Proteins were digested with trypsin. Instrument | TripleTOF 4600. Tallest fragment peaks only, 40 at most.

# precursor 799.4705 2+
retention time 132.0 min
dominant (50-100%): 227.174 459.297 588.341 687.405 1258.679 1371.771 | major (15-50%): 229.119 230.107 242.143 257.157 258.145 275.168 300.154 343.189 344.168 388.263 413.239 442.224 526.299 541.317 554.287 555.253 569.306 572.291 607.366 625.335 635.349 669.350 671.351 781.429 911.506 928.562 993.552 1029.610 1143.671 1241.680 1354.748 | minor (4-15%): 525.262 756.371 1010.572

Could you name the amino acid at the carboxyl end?
Lysine, written K.

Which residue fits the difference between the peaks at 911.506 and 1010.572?
A residue mass of 99.068, that of valine (V), matches the observed gap of 99.066.

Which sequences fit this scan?
LLLDNTQIVEALQK
Match confidence: almost certain, 99%
Next best: none

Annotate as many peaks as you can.
b2 at 227.174 | int(LD) at 229.119 | y2-NH3 at 258.145 | y2 at 275.168 | y3 at 388.263 | y4 at 459.297 | y5 at 588.341 | y6 at 687.405 | b7-NH3 at 781.429 | b8 at 911.506 | y8 at 928.562 | b9-NH3 at 993.552 | b9 at 1010.572 | y9 at 1029.610 | y10 at 1143.671 | y11 at 1258.679 | y12-NH3 at 1354.748 | y12 at 1371.771

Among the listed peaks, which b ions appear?
b2, b8 and b9.